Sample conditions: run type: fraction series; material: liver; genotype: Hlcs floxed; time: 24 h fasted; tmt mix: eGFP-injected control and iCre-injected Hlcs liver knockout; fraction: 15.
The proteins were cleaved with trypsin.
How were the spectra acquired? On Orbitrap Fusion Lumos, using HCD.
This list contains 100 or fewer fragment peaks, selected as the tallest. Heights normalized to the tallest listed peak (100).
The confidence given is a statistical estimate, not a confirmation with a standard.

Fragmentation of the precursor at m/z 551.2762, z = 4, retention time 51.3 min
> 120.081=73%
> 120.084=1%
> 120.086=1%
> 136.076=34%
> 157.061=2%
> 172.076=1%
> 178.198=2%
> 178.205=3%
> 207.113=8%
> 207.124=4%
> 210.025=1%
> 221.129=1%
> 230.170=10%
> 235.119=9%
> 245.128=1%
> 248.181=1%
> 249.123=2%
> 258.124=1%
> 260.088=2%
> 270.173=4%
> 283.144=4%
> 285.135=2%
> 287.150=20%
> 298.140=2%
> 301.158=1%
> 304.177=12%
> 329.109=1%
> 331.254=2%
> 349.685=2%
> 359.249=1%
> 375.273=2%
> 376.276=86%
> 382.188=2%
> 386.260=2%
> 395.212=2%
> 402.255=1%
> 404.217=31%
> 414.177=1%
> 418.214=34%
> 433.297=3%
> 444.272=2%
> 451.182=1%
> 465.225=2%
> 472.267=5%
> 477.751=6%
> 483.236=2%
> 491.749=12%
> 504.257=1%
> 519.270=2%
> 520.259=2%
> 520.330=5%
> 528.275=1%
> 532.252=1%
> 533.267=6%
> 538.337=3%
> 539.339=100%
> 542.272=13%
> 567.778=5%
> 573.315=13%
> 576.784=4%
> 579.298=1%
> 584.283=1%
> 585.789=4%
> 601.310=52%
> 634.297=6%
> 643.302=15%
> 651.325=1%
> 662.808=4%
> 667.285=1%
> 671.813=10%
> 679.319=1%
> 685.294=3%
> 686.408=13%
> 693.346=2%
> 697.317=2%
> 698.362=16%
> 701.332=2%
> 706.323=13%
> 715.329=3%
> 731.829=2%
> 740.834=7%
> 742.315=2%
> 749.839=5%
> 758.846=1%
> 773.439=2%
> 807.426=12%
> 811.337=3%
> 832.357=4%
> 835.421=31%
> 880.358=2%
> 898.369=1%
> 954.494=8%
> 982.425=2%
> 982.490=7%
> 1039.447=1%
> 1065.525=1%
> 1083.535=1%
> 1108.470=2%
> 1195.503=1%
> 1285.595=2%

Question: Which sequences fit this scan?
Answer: FRPAEPHFTSDGSSFYK[+229.1629]
Match confidence: 99%
Competing matches: nothing close

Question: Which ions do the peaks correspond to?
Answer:
y2	539.34
y1	376.28
imm(F)	120.08
b5	601.31
imm(Y)	136.08
b7++	418.21
b7	835.42
b2-NH3	287.15
b6	698.36
b11++	643.30
y3	686.41
a5	573.32
b9++	542.27
b13-H2O++	706.32
a7	807.43
b8++	491.75
b2	304.18
b12++	671.81
intact tag	230.17
internal-PH	235.12
a8	954.49
b8	982.49
b9-H2O++	533.27
b11-H2O++	634.30
b4	472.27
b14-H2O++	749.84
b10-H2O++	576.78
b12-H2O++	662.81
b10++	585.79
y2++	270.17
internal-PH-CO	207.12
internal-PHFTSD	685.29
b13++	715.33
y4	773.44
internal-FT	249.12
internal-PAE	298.14
internal-HF	285.14
b6++	349.69
b8-NH3++	483.24
internal-PHF	382.19
a4	444.27
b11	1285.60
internal-SDG	260.09
internal-PAEPH	532.25
b5++	301.16
internal-PAEPHF	679.32
internal-FTSD	451.18
b9	1083.54
b5-NH3	584.28
y1-NH3	359.25
b14++	758.85
b9-H2O	1065.53
internal-FT-CO	221.13

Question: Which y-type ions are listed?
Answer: y1, y2, y3 and y4.

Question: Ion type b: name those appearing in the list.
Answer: b2, b4, b5, b6, b7, b8, b9, b10, b11, b12, b13 and b14.

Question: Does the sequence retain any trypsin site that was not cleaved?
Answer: None.

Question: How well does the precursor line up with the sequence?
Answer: Calc. m/z 551.2759, error +0.6 ppm.